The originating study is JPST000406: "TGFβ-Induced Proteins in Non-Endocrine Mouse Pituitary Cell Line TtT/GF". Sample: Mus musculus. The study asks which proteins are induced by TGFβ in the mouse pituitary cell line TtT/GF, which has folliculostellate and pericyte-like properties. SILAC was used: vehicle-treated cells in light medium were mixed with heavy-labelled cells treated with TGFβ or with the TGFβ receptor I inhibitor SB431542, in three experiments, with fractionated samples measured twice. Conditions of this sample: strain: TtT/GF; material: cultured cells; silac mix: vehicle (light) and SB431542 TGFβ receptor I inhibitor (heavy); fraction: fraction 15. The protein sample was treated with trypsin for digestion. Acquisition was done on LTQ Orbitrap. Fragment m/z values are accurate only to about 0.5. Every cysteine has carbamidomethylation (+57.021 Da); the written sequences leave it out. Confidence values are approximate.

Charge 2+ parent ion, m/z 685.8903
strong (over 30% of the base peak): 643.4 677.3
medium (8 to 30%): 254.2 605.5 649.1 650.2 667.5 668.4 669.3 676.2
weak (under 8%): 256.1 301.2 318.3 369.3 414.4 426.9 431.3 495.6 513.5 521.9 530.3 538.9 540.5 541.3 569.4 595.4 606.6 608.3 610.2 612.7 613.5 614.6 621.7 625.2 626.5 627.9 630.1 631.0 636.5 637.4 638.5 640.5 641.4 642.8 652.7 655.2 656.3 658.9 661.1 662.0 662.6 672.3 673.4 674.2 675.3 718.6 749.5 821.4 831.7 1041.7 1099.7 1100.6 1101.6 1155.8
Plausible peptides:
#1 QSNPLLIHVDTK(+6), 99%
Modifications: a heavy SILAC label on K12; Calculated mass: 1369.7661 Da; Share of listed intensity explained: 35%; Protein: Prolyl endopeptidase (Prep, Q9QUR6); Location: 666-677; Taxon: Mus musculus; Neutral mass: 1369.766 Da; Order taken from the database: Q1-N3, P4-L5, H8-V9, T11-K12
Ion assignments: 254.2 y2; 369.3 y3; 540.5 b5; 605.5 y5; 606.6 y5 iso1; 636.5 b6-NH3; 677.3 prec-H2O++; 718.6 y6; 749.5 b7-NH3; 831.7 y7; 1041.7 y9; 1099.7 b10-H2O; 1100.6 b10-NH3; 1101.6 b10-NH3 iso1